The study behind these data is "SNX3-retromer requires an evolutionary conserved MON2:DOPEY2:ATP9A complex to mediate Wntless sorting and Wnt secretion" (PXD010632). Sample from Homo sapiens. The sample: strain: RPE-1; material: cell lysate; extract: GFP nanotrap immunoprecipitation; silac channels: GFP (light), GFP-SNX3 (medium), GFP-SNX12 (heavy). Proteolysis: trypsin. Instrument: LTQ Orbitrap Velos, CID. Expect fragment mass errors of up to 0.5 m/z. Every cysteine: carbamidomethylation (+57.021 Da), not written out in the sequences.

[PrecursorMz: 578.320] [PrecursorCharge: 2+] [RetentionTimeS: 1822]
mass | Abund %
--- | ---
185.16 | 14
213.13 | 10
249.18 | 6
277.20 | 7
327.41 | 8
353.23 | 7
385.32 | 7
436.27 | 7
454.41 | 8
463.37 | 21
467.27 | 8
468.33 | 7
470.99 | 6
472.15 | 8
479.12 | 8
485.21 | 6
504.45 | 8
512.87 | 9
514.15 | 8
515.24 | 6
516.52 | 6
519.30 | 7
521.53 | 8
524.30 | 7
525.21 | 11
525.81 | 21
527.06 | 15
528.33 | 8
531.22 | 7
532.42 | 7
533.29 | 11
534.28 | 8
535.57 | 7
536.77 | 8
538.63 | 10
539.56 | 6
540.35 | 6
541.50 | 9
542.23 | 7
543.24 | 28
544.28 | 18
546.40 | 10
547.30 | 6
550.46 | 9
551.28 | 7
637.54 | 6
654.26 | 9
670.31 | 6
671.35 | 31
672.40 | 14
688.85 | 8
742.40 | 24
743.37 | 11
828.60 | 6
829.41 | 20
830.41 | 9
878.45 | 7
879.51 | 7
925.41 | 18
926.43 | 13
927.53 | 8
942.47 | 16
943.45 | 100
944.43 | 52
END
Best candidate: IVNSAQTGSFK[Label:2H(4)] (prob. 0.99)
Chemical formula: C50H78[2H]4N14O17
Theoretical neutral mass: 1154.6233 Da
Cleavages seen: 6 of 10
Assigned peaks:
  185.16 a2+
  213.13 b2+
  385.32 y3+
  463.37 y9-H2O++
  467.27 b5-H2O+
  485.21 b5+
  512.87 y10-H2O++
  543.24 y5+
  671.35 y6+
  672.40 y6+ 13C
  742.40 y7+
  743.37 y7+ 13C
  829.41 y8+
  830.41 y8+ 13C
  925.41 y9-H2O+
  943.45 y9+
  944.43 y9+ 13C